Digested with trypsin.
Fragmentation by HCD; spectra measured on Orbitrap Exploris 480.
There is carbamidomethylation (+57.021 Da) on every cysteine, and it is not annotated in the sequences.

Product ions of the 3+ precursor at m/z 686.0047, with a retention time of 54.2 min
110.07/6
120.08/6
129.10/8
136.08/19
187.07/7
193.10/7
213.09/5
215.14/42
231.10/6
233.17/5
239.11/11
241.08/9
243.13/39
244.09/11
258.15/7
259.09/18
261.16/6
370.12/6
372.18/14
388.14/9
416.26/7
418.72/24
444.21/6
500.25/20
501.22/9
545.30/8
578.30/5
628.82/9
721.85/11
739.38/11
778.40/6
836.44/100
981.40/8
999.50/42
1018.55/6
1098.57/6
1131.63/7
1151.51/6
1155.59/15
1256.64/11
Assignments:
- y4, 416.26
- y5 +E, 545.30
- y7 +GH, 739.38
- y8 +P, 836.44
- y8++, 418.72
- y9 +Y, 999.50
- y9++, 500.25
- y10 +V, 1098.57
- y11 +G, 1155.59
- y11++, 578.30
- y12 +T, 1256.64
- y12++, 628.82
- y14++ +GE, 721.85
- y15++ +L, 778.40
- b2 +IE, 243.13
- b3 +E, 372.18
- b4 +E, 501.22
- a2, 215.14
- int(GE), 187.07
- int(ET-H2O), 213.09
- int(ET), 231.10
- int(EE-H2O), 241.08
- int(TGV), 258.15
- int(EE), 259.09
- int(EEE-H2O), 370.12
- int(EEE), 388.14
- imm. H, 110.07
- imm. Y, 136.08
Candidate: IEEELGETGVYPGHEALGR
Confidence: firm
Modified residues: none | Calculated mass: 2054.9909 Da | Matched intensity: 85% | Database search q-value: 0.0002 | Neutral mass: 2054.992 Da | Residues whose order the peaks leave open: I1-E2, G6-E7, G13-H14, A16-R19